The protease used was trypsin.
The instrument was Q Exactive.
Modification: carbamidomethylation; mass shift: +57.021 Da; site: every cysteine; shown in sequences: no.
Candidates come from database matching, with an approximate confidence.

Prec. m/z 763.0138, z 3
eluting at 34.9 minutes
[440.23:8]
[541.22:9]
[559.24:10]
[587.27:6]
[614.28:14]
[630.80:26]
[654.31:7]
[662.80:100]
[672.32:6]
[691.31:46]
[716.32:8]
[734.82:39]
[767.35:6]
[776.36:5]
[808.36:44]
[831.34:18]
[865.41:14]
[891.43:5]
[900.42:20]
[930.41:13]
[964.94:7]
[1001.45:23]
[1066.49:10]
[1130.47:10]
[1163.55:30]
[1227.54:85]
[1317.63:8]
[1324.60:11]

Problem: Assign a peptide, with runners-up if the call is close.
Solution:
* DGSVEALFSGPPEAVDEM(ox)HQR	0.99

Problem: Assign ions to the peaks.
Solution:
- 662.80: y11 2+
- 1227.54: y10
- 691.31: y12 2+
- 808.36: y14 2+
- 734.82: y13 2+
- 1163.55: y10-CH4SO
- 630.80: y11-CH4SO 2+
- 1001.45: y8
- 900.42: y16 2+
- 831.34: y6
- 614.28: y10 2+
- 930.41: y7
- 1324.60: y11
- 559.24: b6
- 1130.47: y9
- 1066.49: y9-CH4SO
- 541.22: b6-H2O
- 440.23: y3
- 716.32: y5
- 654.31: b7-H2O
- 964.94: y17 2+
- 672.32: b7
- 587.27: y4
- 767.35: y6-CH4SO
- 891.43: y16-H2O 2+

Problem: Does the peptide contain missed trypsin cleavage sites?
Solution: No site was missed.

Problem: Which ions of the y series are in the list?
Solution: y3, y4, y5, y6, y7, y8, y9, y10, y11, y12, y13, y14, y16 and y17.

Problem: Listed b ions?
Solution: b6 and b7.

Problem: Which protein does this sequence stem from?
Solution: acylphosphatase (At5g03370, A0A654FXY8), residues 119 to 139 (other genes whose proteins hold it: 2).